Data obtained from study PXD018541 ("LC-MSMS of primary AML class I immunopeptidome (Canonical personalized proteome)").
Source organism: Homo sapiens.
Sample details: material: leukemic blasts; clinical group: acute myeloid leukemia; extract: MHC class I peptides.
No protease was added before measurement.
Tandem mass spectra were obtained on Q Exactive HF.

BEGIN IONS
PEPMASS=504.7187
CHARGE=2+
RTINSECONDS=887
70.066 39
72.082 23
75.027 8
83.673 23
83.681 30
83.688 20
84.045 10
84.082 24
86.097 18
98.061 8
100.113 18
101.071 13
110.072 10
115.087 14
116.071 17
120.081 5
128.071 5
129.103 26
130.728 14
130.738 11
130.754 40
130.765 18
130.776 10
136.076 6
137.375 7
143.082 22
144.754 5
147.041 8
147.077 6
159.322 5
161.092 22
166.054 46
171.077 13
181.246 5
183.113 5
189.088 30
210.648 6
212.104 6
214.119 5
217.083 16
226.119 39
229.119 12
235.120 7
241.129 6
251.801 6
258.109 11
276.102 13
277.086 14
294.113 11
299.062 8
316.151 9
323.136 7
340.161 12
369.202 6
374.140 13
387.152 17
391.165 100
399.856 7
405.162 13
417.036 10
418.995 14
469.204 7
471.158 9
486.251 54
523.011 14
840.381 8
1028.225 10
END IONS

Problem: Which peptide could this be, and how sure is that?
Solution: STSEVNPQM(ox), probability 0.99

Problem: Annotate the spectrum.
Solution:
P immonium 70.066
V immonium 72.082
E-H2O immonium 84.045
Q immonium 101.071
a2+ 161.092
y1+ 166.054
b2-H2O+ 171.077
b2+ 189.088
b3-H2O+ 258.109
y2-H2O+ 276.102
y2-NH3+ 277.086
y2+ 294.113
internal-SEV 316.151
internal-NPQ 340.161
y3-NH3+ 374.140
b4-H2O+ 387.152
y3+ 391.165
b4+ 405.162